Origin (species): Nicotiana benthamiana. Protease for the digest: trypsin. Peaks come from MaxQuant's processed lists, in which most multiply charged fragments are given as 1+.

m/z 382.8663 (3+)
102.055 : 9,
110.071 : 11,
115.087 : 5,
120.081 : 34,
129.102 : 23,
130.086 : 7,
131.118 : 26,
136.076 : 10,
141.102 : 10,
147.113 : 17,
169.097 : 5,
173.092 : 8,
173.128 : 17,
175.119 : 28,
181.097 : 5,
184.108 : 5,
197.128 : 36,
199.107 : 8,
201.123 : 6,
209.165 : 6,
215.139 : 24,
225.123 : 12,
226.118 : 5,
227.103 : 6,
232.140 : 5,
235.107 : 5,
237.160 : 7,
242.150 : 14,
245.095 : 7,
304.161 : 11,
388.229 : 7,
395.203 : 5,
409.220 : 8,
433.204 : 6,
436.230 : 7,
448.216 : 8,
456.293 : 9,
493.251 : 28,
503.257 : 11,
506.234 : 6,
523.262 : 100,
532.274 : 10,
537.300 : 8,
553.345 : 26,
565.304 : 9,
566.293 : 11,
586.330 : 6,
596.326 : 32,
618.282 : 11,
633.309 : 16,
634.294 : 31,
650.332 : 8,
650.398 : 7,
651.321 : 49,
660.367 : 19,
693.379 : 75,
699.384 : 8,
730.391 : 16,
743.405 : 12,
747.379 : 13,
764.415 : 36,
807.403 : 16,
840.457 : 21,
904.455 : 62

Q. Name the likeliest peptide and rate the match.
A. ELPM(+15.99)KVEER
Match confidence: 99%

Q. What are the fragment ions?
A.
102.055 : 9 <a1>,
110.071 : 11 <?>,
115.087 : 5 <?>,
120.081 : 34 <?>,
129.102 : 23 <?>,
130.086 : 7 <?>,
131.118 : 26 <?>,
136.076 : 10 <?>,
141.102 : 10 <?>,
147.113 : 17 <?>,
169.097 : 5 <?>,
173.092 : 8 <?>,
173.128 : 17 <?>,
175.119 : 28 <y1>,
181.097 : 5 <?>,
184.108 : 5 <?>,
197.128 : 36 <?>,
199.107 : 8 <?>,
201.123 : 6 <?>,
209.165 : 6 <?>,
215.139 : 24 <a2>,
225.123 : 12 <b2-H2O>,
226.118 : 5 <?>,
227.103 : 6 <?>,
232.140 : 5 <?>,
235.107 : 5 <?>,
237.160 : 7 <?>,
242.150 : 14 <?>,
245.095 : 7 <?>,
304.161 : 11 <y2>,
388.229 : 7 <?>,
395.203 : 5 <y6-H2O 2+>,
409.220 : 8 <?>,
433.204 : 6 <y3>,
436.230 : 7 <?>,
448.216 : 8 <?>,
456.293 : 9 <?>,
493.251 : 28 <?>,
503.257 : 11 <?>,
506.234 : 6 <?>,
523.262 : 100 <?>,
532.274 : 10 <y4>,
537.300 : 8 <?>,
553.345 : 26 <?>,
565.304 : 9 <?>,
566.293 : 11 <?>,
586.330 : 6 <?>,
596.326 : 32 <?>,
618.282 : 11 <?>,
633.309 : 16 <?>,
634.294 : 31 <?>,
650.332 : 8 <?>,
650.398 : 7 <?>,
651.321 : 49 <?>,
660.367 : 19 <y5>,
693.379 : 75 <?>,
699.384 : 8 <?>,
730.391 : 16 <?>,
743.405 : 12 <y6-CH4SO>,
747.379 : 13 <?>,
764.415 : 36 <?>,
807.403 : 16 <y6>,
840.457 : 21 <y7-CH4SO>,
904.455 : 62 <y7>

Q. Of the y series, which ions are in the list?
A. y1, y2, y3, y4, y5, y6 and y7.

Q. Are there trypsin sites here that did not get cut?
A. The number of missed sites is 1: after K5.

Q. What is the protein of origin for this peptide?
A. THO complex subunit 2 (LOC107788337, A0A1S3ZMB0, Nicotiana tabacum), residues 1737 to 1745.